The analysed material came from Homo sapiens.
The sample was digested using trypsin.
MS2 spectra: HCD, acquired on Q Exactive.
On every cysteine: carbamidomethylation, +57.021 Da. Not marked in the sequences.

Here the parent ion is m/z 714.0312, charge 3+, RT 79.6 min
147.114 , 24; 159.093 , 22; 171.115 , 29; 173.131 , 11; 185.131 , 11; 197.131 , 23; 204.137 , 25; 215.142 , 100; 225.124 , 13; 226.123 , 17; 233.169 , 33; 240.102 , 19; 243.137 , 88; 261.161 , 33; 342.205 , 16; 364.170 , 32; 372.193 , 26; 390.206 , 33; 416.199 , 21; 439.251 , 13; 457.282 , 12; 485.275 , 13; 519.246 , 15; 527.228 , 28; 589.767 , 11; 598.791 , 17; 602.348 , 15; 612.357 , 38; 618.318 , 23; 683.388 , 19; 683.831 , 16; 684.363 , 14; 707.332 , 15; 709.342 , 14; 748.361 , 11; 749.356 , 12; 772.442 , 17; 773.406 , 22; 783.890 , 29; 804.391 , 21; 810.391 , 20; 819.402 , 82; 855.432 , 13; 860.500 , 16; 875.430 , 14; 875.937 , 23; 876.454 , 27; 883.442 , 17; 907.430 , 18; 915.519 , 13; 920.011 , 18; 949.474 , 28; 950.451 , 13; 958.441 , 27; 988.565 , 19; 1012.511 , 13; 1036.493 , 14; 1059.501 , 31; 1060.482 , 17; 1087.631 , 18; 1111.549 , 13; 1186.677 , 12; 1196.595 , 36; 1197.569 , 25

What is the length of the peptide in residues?
The peptide has 19 residues.

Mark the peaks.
{"y1": 147.114, "y2": 204.137, "y3": 364.170, "y4": 527.228, "y8": 958.441, "y9": 1059.501, "y10++": 598.791, "y12++": 683.831, "y13++": 748.361, "y14++": 783.890, "y15++": 819.402, "y16++": 875.937, "y17++": 949.474, "b2": 243.137, "b3": 390.206, "b13++": 684.363, "y10-H2O++": 589.767, "y15-H2O++": 810.391, "b2-H2O": 225.124, "b3-H2O": 372.193, "b4-H2O": 485.275, "a2": 215.142, "internal GI": 171.115, "internal IA": 185.131, "internal LF-CO": 233.169, "internal LF": 261.161}

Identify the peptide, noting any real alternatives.
ELFIAAEGIHTGQFVYCGK
Assignment confidence: firm
Other contenders: nothing close

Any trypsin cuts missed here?
The peptide contains none.

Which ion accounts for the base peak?
The signal at m/z 215.142 is annotated a2: the first 2 residues (EL), charge 1+, minus CO.